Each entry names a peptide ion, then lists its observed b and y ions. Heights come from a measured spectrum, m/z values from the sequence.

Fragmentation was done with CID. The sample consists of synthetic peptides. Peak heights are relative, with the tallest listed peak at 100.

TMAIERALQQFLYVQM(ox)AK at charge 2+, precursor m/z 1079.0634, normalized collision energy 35
304.133 = 1% "b(3)"
365.185 = 11% "y(3)"
417.217 = 2% "b(4)"
493.244 = 14% "y(4)"
546.259 = 2% "b(5)"
571.803 = 6% "b(10)^2+"
572.297 = 4% "y(9)^2+"
592.312 = 17% "y(5)"
636.326 = 3% "y(10)^2+"
645.337 = 18% "b(11)^2+"
692.868 = 6% "y(11)^2+"
701.879 = 7% "b(12)^2+"
702.360 = 14% "b(6)"
728.387 = 1% "y(12)^2+"
755.376 = 35% "y(6)"
773.397 = 7% "b(7)"
783.411 = 14% "b(13)^2+"
806.437 = 15% "y(13)^2+"
868.460 = 18% "y(7)"
886.482 = 30% "b(8)"
896.974 = 3% "b(15)^2+"
927.501 = 3% "y(15)^2+"
963.019 = 9% "y(16)^2+"
970.492 = 18% "b(16)^2+"
1006.011 = 3% "b(17)^2+"
1014.540 = 43% "b(9)"
1015.528 = 35% "y(8)"
1028.540 = 2% "y(17)^2+"
1142.599 = 31% "b(10)"
1143.587 = 28% "y(9)"
1271.645 = 11% "y(10)"
1289.667 = 42% "b(11)"
1384.729 = 4% "y(11)"
1402.751 = 100% "b(12)"
1455.766 = 5% "y(12)"
1565.814 = 65% "b(13)"
1611.868 = 1% "y(13)"
1664.883 = 78% "b(14)"
1740.910 = 1% "y(14)"
1792.941 = 32% "b(15)"
1853.994 = 1% "y(15)"
1925.031 = 1% "y(16)"
1939.977 = 3% "b(16)"

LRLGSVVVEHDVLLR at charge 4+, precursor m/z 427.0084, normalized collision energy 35
175.119 = 1% "y(1)"
192.142 = 1% "b(3)^2+"
201.147 = 1% "y(3)^2+"
220.653 = 1% "b(4)^2+"
250.681 = 1% "y(4)^2+"
251.485 = 1% "y(6)^3+"
264.169 = 2% "b(5)^2+"
270.192 = 1% "b(2)"
288.203 = 3% "y(2)"
294.500 = 1% "y(7)^3+"
308.195 = 1% "y(5)^2+"
313.703 = 35% "b(6)^2+"
327.522 = 24% "y(8)^3+"
360.545 = 100% "y(9)^3+"
363.237 = 25% "b(7)^2+"
364.217 = 18% "b(10)^3+"
376.724 = 4% "y(6)^2+"
383.277 = 2% "b(3)"
393.568 = 14% "y(10)^3+"
401.287 = 4% "y(3)"
402.559 = 2% "b(11)^3+"
412.771 = 13% "b(8)^2+"
435.582 = 1% "b(12)^3+"
440.298 = 2% "b(4)"
441.246 = 19% "y(7)^2+"
441.586 = 19% "y(12)^3+"
473.277 = 2% "b(13)^3+"
477.293 = 1% "b(9)^2+"
479.280 = 2% "y(13)^3+"
490.780 = 90% "y(8)^2+"
500.355 = 1% "y(4)"
527.330 = 11% "b(5)"
531.314 = 2% "y(14)^3+"
540.314 = 82% "y(9)^2+"
589.848 = 7% "y(10)^2+"
603.336 = 1% "b(11)^2+"
615.382 = 1% "y(5)"
626.398 = 40% "b(6)"
633.364 = 1% "y(11)^2+"
652.870 = 3% "b(12)^2+"
661.875 = 1% "y(12)^2+"
709.412 = 1% "b(13)^2+"
718.417 = 1% "y(13)^2+"
725.467 = 7% "b(7)"
752.441 = 1% "y(6)"
824.535 = 1% "b(8)"
881.484 = 1% "y(7)"

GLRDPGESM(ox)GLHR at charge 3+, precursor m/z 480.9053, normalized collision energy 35
171.113 = 2% "b(2)"
175.119 = 9% "y(1)"
213.135 = 1% "y(3)^2+"
241.645 = 3% "y(4)^2+"
270.150 = 2% "b(5)^2+"
298.661 = 2% "b(6)^2+"
312.178 = 9% "y(2)"
315.163 = 8% "y(5)^2+"
358.679 = 29% "y(6)^2+"
363.182 = 7% "b(7)^2+"
406.698 = 6% "b(8)^2+"
423.200 = 2% "y(7)^2+"
425.262 = 8% "y(3)"
442.241 = 65% "b(4)"
451.711 = 12% "y(8)^2+"
482.283 = 1% "y(4)"
500.237 = 100% "y(9)^2+"
508.727 = 4% "b(10)^2+"
539.294 = 2% "b(5)"
565.269 = 6% "b(11)^2+"
596.315 = 5% "b(6)"
629.319 = 8% "y(5)"
633.798 = 10% "b(12)^2+"
635.802 = 8% "y(11)^2+"
692.344 = 1% "y(12)^2+"
716.351 = 9% "y(6)"
725.358 = 21% "b(7)"
812.390 = 5% "b(8)"
845.393 = 1% "y(7)"
902.415 = 1% "y(8)"
959.425 = 1% "b(9)"
999.468 = 1% "y(9)"
1016.447 = 1% "b(10)"
1129.531 = 1% "b(11)"

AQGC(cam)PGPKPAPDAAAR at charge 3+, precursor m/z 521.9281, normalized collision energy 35
159.100 = 1% "y(3)^2+"
175.119 = 1% "y(1)"
200.103 = 4% "b(2)"
246.156 = 1% "y(2)"
252.132 = 1% "y(5)^2+"
257.124 = 1% "b(3)"
300.659 = 2% "y(6)^2+"
317.193 = 1% "y(3)"
336.177 = 1% "y(7)^2+"
384.704 = 1% "y(8)^2+"
388.230 = 2% "y(4)"
417.155 = 3% "b(4)"
447.219 = 1% "b(9)^2+"
448.751 = 1% "y(9)^2+"
482.737 = 1% "b(10)^2+"
497.277 = 1% "y(10)^2+"
503.257 = 1% "y(5)"
514.208 = 1% "b(5)"
525.788 = 1% "y(11)^2+"
531.263 = 1% "b(11)^2+"
571.229 = 1% "b(6)"
574.315 = 20% "y(12)^2+"
588.777 = 1% "b(12)^2+"
600.310 = 2% "y(6)"
624.296 = 1% "b(13)^2+"
654.330 = 2% "y(13)^2+"
659.814 = 1% "b(14)^2+"
668.282 = 1% "b(7)"
671.347 = 1% "y(7)"
682.841 = 100% "y(14)^2+"
695.333 = 1% "b(15)^2+"
746.870 = 1% "y(15)^2+"
768.400 = 1% "y(8)"
796.377 = 1% "b(8)"
893.430 = 1% "b(9)"
896.495 = 1% "y(9)"
964.467 = 1% "b(10)"
993.548 = 1% "y(10)"
1050.569 = 1% "y(11)"
1147.622 = 1% "y(12)"

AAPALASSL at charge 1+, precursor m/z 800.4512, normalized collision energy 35
240.134 = 1% "b(3)"
306.166 = 1% "y(3)"
311.171 = 3% "b(4)"
377.203 = 1% "y(4)"
424.255 = 19% "b(5)"
490.287 = 9% "y(5)"
495.293 = 47% "b(6)"
561.324 = 1% "y(6)"
582.325 = 36% "b(7)"
658.377 = 100% "y(7)"
669.357 = 51% "b(8)"
729.414 = 1% "y(8)"

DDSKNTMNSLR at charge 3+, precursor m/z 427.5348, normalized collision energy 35
175.119 = 3% "y(1)"
188.121 = 1% "y(3)^2+"
231.061 = 14% "b(2)"
245.143 = 5% "y(4)^2+"
288.203 = 2% "y(2)"
310.663 = 4% "y(5)^2+"
318.093 = 2% "b(3)"
331.143 = 5% "b(6)^2+"
375.235 = 14% "y(3)"
396.663 = 33% "b(7)^2+"
418.208 = 12% "y(7)^2+"
446.188 = 2% "b(4)"
453.685 = 4% "b(8)^2+"
482.256 = 7% "y(8)^2+"
489.278 = 100% "y(4)"
497.201 = 4% "b(9)^2+"
525.772 = 43% "y(9)^2+"
553.743 = 3% "b(10)^2+"
560.231 = 3% "b(5)"
583.285 = 5% "y(10)^2+"
620.318 = 2% "y(5)"
661.279 = 18% "b(6)"
721.366 = 1% "y(6)"
792.319 = 3% "b(7)"
835.409 = 1% "y(7)"
906.362 = 1% "b(8)"

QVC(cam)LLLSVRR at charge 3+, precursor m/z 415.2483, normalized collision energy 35
166.114 = 1% "y(2)^2+"
175.119 = 3% "y(1)"
215.648 = 2% "y(3)^2+"
228.134 = 3% "b(2)"
259.164 = 25% "y(4)^2+"
315.706 = 87% "y(5)^2+"
331.220 = 1% "y(2)"
372.248 = 88% "y(6)^2+"
388.165 = 5% "b(3)"
428.790 = 74% "y(7)^2+"
430.288 = 8% "y(3)"
501.249 = 3% "b(4)"
508.805 = 100% "y(8)^2+"
517.320 = 4% "y(4)"
535.313 = 1% "b(9)^2+"
558.340 = 4% "y(9)^2+"
614.333 = 67% "b(5)"
630.405 = 1% "y(5)"
727.417 = 1% "b(6)"

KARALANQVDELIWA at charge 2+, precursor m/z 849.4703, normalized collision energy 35
276.134 = 2% "y(2)"
356.240 = 1% "b(3)"
363.224 = 1% "b(7)^2+"
389.218 = 1% "y(3)"
427.254 = 1% "b(8)^2+"
427.278 = 1% "b(4)"
476.788 = 1% "b(9)^2+"
502.302 = 1% "y(4)"
534.301 = 4% "b(10)^2+"
540.362 = 4% "b(5)"
598.823 = 4% "b(11)^2+"
611.399 = 4% "b(6)"
631.345 = 2% "y(5)"
655.365 = 23% "b(12)^2+"
711.907 = 100% "b(13)^2+"
725.442 = 6% "b(7)"
746.372 = 1% "y(6)"
749.904 = 1% "y(13)^2+"
785.423 = 1% "y(14)^2+"
804.946 = 76% "b(14)^2+"
853.500 = 3% "b(8)"
952.569 = 7% "b(9)"
973.499 = 1% "y(8)"
1067.596 = 14% "b(10)"
1087.542 = 1% "y(9)"
1158.579 = 1% "y(10)"
1196.638 = 4% "b(11)"
1271.663 = 1% "y(11)"
1309.722 = 8% "b(12)"
1342.700 = 1% "y(12)"
1422.806 = 13% "b(13)"
1498.801 = 1% "y(13)"
1569.838 = 1% "y(14)"

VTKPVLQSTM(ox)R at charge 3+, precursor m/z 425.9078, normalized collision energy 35
161.581 = 1% "y(2)^2+"
165.113 = 1% "b(3)^2+"
213.639 = 1% "b(4)^2+"
322.154 = 3% "y(2)"
329.218 = 2% "b(3)"
425.726 = 1% "y(7)^2+"
426.271 = 1% "b(4)"
510.234 = 53% "y(4)"
525.340 = 7% "b(5)"
551.302 = 1% "b(10)^2+"
588.824 = 100% "y(10)^2+"
638.293 = 24% "y(5)"
638.424 = 24% "b(6)"
751.377 = 1% "y(6)"
766.482 = 2% "b(7)"
850.445 = 1% "y(7)"
853.514 = 1% "b(8)"
947.498 = 3% "y(8)"

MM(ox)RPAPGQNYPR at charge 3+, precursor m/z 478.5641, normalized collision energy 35
136.589 = 1% "y(2)^2+"
175.119 = 3% "y(1)"
218.096 = 1% "b(3)^2+"
218.121 = 1% "y(3)^2+"
266.622 = 2% "b(4)^2+"
272.172 = 23% "y(2)"
275.143 = 5% "y(4)^2+"
279.083 = 3% "b(2)"
302.141 = 18% "b(5)^2+"
339.172 = 10% "y(5)^2+"
350.667 = 11% "b(6)^2+"
367.683 = 1% "y(6)^2+"
379.178 = 18% "b(7)^2+"
416.209 = 100% "y(7)^2+"
435.184 = 39% "b(3)"
435.235 = 39% "y(3)"
443.207 = 57% "b(8)^2+"
451.728 = 24% "y(8)^2+"
500.229 = 23% "b(9)^2+"
500.254 = 23% "y(9)^2+"
532.237 = 4% "b(4)"
549.278 = 65% "y(4)"
578.305 = 26% "y(10)^2+"
581.760 = 14% "b(10)^2+"
603.274 = 98% "b(5)"
630.287 = 2% "b(11)^2+"
651.822 = 27% "y(11)^2+"
677.337 = 12% "y(5)"
700.327 = 1% "b(6)"
734.358 = 18% "y(6)"
757.348 = 11% "b(7)"
831.411 = 9% "y(7)"
885.407 = 4% "b(8)"
902.448 = 1% "y(8)"
999.450 = 1% "b(9)"
999.501 = 1% "y(9)"
1162.513 = 1% "b(10)"

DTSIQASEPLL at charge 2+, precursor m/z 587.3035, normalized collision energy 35
217.082 = 5% "b(2)"
245.186 = 41% "y(2)"
304.114 = 1% "b(3)"
342.239 = 46% "y(3)"
417.198 = 12% "b(4)"
471.281 = 39% "y(4)"
545.257 = 25% "b(5)"
558.313 = 61% "y(5)"
616.294 = 50% "b(6)"
629.350 = 35% "y(6)"
703.326 = 32% "b(7)"
757.409 = 21% "y(7)"
832.368 = 35% "b(8)"
870.493 = 1% "y(8)"
929.421 = 73% "b(9)"
957.525 = 3% "y(9)"
1042.505 = 100% "b(10)"

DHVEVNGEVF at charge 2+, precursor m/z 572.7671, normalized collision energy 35
166.086 = 6% "y(1)"
253.093 = 1% "b(2)"
265.155 = 13% "y(2)"
352.162 = 1% "b(3)"
376.172 = 1% "b(7)^2+"
394.197 = 1% "y(3)"
440.693 = 16% "b(8)^2+"
451.219 = 3% "y(4)"
490.228 = 100% "b(9)^2+"
515.254 = 1% "y(9)^2+"
565.262 = 2% "y(5)"
580.273 = 4% "b(5)"
664.330 = 2% "y(6)"
694.315 = 6% "b(6)"
751.337 = 2% "b(7)"
793.373 = 1% "y(7)"
880.380 = 52% "b(8)"
892.441 = 1% "y(8)"
979.448 = 50% "b(9)"
1029.500 = 1% "y(9)"

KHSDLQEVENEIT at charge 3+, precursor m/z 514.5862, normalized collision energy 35
177.100 = 1% "b(3)^2+"
233.150 = 1% "y(2)"
266.161 = 1% "b(2)"
291.156 = 1% "b(5)^2+"
353.193 = 1% "b(3)"
355.185 = 2% "b(6)^2+"
362.192 = 1% "y(3)"
419.706 = 2% "b(7)^2+"
468.220 = 1% "b(4)"
469.241 = 3% "b(8)^2+"
533.762 = 1% "b(9)^2+"
581.304 = 1% "b(5)"
590.783 = 1% "b(10)^2+"
605.278 = 1% "y(5)"
655.305 = 42% "b(11)^2+"
704.346 = 1% "y(6)"
707.328 = 1% "y(12)^2+"
709.363 = 1% "b(6)"
711.847 = 100% "b(12)^2+"
833.389 = 1% "y(7)"
838.405 = 1% "b(7)"
937.474 = 1% "b(8)"
961.447 = 1% "y(8)"
1066.516 = 1% "b(9)"
1180.559 = 1% "b(10)"